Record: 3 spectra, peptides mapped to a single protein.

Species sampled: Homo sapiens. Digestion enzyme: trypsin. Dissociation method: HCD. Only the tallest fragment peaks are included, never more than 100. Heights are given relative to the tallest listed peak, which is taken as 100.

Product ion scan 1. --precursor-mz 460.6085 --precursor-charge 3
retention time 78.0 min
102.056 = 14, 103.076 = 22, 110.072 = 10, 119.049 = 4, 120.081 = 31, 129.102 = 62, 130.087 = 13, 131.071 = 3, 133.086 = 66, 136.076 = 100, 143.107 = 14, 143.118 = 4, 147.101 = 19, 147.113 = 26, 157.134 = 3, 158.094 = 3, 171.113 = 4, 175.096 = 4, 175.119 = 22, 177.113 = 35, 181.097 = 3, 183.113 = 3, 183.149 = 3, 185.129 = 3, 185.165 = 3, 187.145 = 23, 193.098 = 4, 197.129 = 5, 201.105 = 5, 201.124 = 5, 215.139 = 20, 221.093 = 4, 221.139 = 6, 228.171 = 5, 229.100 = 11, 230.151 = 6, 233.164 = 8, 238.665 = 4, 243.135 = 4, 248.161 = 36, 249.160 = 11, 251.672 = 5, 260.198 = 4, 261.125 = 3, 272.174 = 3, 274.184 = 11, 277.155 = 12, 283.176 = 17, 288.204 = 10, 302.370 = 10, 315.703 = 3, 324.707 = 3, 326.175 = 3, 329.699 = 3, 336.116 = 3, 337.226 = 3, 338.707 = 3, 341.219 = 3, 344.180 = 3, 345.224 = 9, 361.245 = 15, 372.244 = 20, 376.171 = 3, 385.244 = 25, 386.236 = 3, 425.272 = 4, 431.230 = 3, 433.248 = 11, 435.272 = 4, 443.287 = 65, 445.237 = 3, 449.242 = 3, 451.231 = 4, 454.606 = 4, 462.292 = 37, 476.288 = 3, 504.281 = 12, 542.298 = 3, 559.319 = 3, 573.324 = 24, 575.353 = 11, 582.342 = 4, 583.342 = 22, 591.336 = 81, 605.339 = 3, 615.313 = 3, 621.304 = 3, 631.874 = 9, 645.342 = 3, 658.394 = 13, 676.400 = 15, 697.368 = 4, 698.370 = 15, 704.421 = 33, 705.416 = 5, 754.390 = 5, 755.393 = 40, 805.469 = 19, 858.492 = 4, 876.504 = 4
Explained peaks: [(147.113, "y1"), (248.161, "y2"), (361.245, "y3"), (462.292, "y4"), (591.336, "y5"), (704.421, "y6"), (805.469, "y7"), (876.504, "y8"), (228.171, "b2"), (575.353, "b5"), (676.400, "b6"), (338.707, "b6++"), (129.102, "y1-H2O"), (130.087, "y1-NH3"), (230.151, "y2-H2O"), (573.324, "y5-H2O"), (858.492, "y8-H2O"), (631.874, "y11-H2O++"), (658.394, "b6-H2O"), (329.699, "b6-H2O++"), (454.606, "precursor-H2O+++"), (344.180, "int(TLE)"), (449.242, "int(YLAT)"), (476.288, "int(KYLA)"), (102.056, "imm(E)"), (136.076, "imm(Y)")]
Call: VKYLATLETLTK
Chance of being right: 0.99

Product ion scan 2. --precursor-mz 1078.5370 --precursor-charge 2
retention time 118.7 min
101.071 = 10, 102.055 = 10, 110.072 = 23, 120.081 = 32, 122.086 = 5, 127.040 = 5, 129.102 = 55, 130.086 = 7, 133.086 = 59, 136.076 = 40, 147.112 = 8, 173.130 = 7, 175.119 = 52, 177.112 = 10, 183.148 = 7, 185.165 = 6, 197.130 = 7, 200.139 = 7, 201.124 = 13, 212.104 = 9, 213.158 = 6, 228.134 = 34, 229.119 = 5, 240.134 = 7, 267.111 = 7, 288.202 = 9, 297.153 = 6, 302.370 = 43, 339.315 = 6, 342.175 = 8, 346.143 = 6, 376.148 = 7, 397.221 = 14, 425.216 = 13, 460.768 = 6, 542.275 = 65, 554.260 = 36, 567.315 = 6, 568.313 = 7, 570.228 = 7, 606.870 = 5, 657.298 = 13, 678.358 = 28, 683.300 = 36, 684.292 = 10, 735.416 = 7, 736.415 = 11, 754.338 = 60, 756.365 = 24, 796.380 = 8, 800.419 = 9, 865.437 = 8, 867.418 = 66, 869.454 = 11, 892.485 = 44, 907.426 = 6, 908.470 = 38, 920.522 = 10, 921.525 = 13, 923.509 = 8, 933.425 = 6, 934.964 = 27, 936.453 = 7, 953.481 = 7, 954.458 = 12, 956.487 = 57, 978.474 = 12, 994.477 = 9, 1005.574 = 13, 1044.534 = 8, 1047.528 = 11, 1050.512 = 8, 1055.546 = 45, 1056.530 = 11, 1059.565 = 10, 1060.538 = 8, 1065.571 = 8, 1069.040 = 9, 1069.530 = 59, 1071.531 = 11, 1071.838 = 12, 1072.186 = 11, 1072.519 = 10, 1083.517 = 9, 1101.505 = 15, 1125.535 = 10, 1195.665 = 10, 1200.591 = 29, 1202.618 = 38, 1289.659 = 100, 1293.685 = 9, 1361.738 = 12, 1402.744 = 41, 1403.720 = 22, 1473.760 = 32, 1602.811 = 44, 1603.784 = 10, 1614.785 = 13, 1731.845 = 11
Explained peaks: [(175.119, "y1"), (542.275, "y4"), (657.298, "y5"), (756.365, "y6"), (869.454, "y7"), (956.487, "y8"), (1055.546, "y9"), (1202.618, "y10"), (1289.659, "y11"), (1402.744, "y12"), (1473.760, "y13"), (1602.811, "y14"), (1731.845, "y15"), (934.964, "y16++"), (978.474, "y17++"), (201.124, "b2"), (425.216, "b4"), (554.260, "b5"), (683.300, "b6"), (754.338, "b7"), (867.418, "b8"), (954.458, "b9"), (1101.505, "b10"), (1200.591, "b11"), (1614.785, "b15"), (936.453, "b9-H2O"), (1083.517, "b10-H2O"), (173.130, "a2"), (397.221, "a4"), (1069.530, "precursor-H2O++"), (185.165, "int(LV-CO)"), (213.158, "int(LV)"), (267.111, "int(HE)"), (102.055, "imm(E)"), (110.072, "imm(H)"), (120.081, "imm(F)"), (136.076, "imm(Y)")]
Call: LSSHEEALSFVSLVDGYFR
Chance of being right: 0.99

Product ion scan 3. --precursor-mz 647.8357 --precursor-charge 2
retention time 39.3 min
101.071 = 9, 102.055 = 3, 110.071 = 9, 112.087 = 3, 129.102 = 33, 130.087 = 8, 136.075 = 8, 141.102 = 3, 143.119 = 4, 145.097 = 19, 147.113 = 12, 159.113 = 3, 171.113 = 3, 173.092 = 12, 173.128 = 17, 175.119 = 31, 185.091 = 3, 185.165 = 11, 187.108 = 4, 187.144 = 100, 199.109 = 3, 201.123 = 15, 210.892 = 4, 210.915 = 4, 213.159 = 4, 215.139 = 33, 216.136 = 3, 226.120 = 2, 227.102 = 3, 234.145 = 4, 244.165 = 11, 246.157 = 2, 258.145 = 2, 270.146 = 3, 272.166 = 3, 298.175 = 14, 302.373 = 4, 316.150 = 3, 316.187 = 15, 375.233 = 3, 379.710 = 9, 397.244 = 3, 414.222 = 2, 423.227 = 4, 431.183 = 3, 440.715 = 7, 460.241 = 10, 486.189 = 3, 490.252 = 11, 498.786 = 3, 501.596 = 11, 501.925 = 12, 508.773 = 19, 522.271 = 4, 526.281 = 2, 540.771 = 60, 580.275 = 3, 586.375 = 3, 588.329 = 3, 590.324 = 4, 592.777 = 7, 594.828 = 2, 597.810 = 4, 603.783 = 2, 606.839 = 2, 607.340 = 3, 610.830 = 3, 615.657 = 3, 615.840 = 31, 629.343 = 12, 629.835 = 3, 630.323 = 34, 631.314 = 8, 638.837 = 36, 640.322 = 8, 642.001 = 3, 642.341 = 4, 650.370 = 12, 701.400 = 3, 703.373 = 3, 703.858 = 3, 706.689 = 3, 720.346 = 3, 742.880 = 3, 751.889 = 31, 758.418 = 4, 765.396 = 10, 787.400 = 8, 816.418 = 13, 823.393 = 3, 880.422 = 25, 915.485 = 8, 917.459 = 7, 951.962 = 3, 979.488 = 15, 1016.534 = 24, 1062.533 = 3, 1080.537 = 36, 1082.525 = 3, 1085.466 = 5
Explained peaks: [(175.119, "y1"), (375.233, "y3"), (522.271, "y4"), (650.370, "y5"), (765.396, "y6"), (880.422, "y7"), (440.715, "y7++"), (979.488, "y8"), (490.252, "y8++"), (1080.537, "y9"), (540.771, "y9++"), (215.139, "b2"), (316.187, "b3"), (701.400, "y6-CH4SO"), (816.418, "y7-CH4SO"), (915.485, "y8-CH4SO"), (1016.534, "y9-CH4SO"), (1062.533, "y9-H2O"), (508.773, "y9-CH4SO++"), (298.175, "b3-H2O"), (397.244, "b4-H2O"), (187.144, "a2"), (615.840, "precursor-CH4SO++"), (638.837, "precursor-H2O++"), (173.128, "int(TV-CO)"), (201.123, "int(TV)"), (316.150, "int(TVD)"), (112.087, "imm(R-NH3)")]
Call: TITVDDKM[Oxidation]SLR
Chance of being right: 0.99

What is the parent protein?
Tyrosine-protein kinase JAK1 (JAK1, P23458).

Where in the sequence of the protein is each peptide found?
TITVDDKMSLR (94-104), VKYLATLETLTK (268-279), LSSHEEALSFVSLVDGYFR (396-414).

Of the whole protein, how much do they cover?
In residues: 42 of 1154, or 4%.